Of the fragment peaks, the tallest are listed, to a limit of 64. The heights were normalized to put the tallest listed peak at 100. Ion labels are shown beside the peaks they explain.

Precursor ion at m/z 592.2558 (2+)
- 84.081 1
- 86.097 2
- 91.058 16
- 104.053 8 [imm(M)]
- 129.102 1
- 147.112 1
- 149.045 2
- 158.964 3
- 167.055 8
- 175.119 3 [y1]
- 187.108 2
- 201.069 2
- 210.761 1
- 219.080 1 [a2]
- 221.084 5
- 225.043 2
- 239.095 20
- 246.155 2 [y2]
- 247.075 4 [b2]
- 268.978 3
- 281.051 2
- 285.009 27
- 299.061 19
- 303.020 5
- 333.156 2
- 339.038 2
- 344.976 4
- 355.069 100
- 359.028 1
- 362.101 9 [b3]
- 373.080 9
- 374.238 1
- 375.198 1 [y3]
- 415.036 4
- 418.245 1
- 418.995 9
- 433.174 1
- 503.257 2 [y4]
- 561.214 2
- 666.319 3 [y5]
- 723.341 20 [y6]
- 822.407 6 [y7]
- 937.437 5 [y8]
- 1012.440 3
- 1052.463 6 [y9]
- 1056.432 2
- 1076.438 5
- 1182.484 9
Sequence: MDDVGYQEAR
ID confidence: firm
Formula: C48H74N14O19S; Mass error: -0.4 ppm; Cleavages seen: 9 of 9; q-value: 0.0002; Protein match: Elongation factor 1-alpha (ef1a, A0A060HQ54); Species: Nitrososphaera viennensis; Precursor neutral mass: 1182.497 Da; Order taken from the database: none

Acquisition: The sample is from Nitrososphaera viennensis EN76. Proteolytic enzyme: trypsin. Spectra were acquired on Q Exactive HF. Note that fragments of known charge are reported as if singly charged.